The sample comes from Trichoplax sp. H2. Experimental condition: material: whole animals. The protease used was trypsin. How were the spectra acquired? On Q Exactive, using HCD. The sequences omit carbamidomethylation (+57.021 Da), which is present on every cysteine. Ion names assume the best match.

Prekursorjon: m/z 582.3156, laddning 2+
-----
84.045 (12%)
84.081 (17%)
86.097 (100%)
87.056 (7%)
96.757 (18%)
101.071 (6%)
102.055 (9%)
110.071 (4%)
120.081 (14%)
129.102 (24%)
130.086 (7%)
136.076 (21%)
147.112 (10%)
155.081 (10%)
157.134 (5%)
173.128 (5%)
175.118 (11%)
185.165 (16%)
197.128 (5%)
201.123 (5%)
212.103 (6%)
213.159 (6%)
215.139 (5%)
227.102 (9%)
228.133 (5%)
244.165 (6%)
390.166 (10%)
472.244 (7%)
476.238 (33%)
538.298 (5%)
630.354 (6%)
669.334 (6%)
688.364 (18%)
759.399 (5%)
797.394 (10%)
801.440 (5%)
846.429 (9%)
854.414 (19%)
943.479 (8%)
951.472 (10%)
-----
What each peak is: 175.12 -> y1, 538.30 -> y4, 669.33 -> y5, 797.39 -> y7, 854.41 -> y8, 951.47 -> y9, 476.24 -> y9(2+), 213.16 -> b2, 185.17 -> a2, 155.08 -> PG internal, 212.10 -> PGG internal, 86.10 -> immonium L/I, 136.08 -> immonium Y
Putative peptide: VLPGGAMLYSR
Match probability: 0.99
Error: -0.2 ppm; Matched intensity: 52%; Protein match: Large ribosomal subunit protein eL6 (TRIADDRAFT_37142, B3RMU2); Protein positions: 11-21